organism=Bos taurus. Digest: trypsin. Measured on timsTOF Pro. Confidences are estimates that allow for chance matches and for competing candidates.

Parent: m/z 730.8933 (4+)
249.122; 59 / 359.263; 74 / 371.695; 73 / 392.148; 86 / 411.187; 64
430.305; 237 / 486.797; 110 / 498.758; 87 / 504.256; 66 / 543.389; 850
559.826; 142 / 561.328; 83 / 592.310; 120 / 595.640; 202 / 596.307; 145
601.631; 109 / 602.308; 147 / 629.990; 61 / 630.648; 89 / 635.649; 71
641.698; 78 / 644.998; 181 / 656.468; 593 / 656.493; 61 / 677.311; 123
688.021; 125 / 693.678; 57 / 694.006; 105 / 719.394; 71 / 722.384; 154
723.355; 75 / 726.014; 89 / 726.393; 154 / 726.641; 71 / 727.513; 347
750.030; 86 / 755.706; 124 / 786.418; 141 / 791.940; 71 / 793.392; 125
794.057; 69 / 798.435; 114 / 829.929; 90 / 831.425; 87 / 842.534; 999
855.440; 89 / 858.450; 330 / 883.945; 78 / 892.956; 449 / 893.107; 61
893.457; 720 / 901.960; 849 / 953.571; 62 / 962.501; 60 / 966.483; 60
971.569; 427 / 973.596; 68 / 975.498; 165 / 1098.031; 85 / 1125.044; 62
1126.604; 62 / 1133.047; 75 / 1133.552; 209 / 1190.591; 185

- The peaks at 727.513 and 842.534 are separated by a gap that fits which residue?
  Delta = 115.021; match: aspartate (D) (residue mass 115.027).

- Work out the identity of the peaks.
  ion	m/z
y3	359.263
y4	430.305
y5	543.389
y6	656.468
y7	727.513
y8	842.534
y9	971.569
y10++	559.826
b7	798.435
b10	1126.604
b14++	786.418
b15++	829.929
b16++	858.450
b17++	901.960
b17+++	601.631
b18++	975.498
b19+++	693.678
b21++	1133.047
b21+++	755.706
b22+++	793.392
y9-H2O	953.571
b9-NH3++	498.758
b17-H2O++	892.956
b17-NH3++	893.457
b18-H2O++	966.483
precursor-H2O++++	726.393
precursor-NH3++++	726.641
int. FED	392.148

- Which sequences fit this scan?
  IAQKDIEQSIKSETSGSFEDALLAIVK
Estimated probability: 0.99
Other candidates: none close